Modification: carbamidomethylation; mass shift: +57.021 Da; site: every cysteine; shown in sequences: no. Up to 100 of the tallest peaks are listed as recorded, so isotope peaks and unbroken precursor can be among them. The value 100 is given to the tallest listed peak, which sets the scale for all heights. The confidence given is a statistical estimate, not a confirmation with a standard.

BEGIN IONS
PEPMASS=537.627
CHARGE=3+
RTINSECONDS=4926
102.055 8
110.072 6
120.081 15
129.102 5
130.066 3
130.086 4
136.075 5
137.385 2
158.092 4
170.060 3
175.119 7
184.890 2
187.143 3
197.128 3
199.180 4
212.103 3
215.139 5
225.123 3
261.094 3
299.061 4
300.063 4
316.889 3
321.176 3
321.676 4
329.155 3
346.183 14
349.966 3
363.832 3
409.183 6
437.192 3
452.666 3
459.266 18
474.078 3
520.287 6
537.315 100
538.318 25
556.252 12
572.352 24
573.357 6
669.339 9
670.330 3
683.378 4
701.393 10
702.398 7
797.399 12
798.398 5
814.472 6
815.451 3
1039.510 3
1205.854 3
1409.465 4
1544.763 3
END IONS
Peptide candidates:
- N[Deamidated]GVHFLQLELINGR (confidence 95%)
Cleavages seen: 9 of 13
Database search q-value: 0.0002
Protein: Guanine nucleotide-exchange factor SEC12 (PREB, Q9HCU5)
Order not shown by the fragments: N1-H4, N12-G13
Ion assignments:
- 175.12: y_1
- 346.18: y_3
- 459.27: y_4
- 572.35: y_5
- 701.39: y_6
- 814.47: y_7
- 409.18: b_4
- 556.25: b_5
- 669.34: b_6
- 797.40: b_7
- 1039.51: b_9
- 158.09: y_1-NH3
- 329.16: y_3-NH3
- 683.38: y_6-H2O
- 102.06: imm E
- 110.07: imm H
- 120.08: imm F
- 573.36: y_5 isotope
- 702.40: y_6 isotope
- 798.40: b_7 isotope

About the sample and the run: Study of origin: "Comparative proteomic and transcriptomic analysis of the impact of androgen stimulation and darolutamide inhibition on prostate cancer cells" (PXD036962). Species of origin: Homo sapiens. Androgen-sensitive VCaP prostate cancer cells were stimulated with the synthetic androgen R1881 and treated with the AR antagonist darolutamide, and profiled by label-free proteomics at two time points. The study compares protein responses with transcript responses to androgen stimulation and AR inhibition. Sample details: strain: VCaP; material: prostate cancer cell line. The digesting enzyme was trypsin. Fragmentation: HCD; instrument: Q Exactive Plus.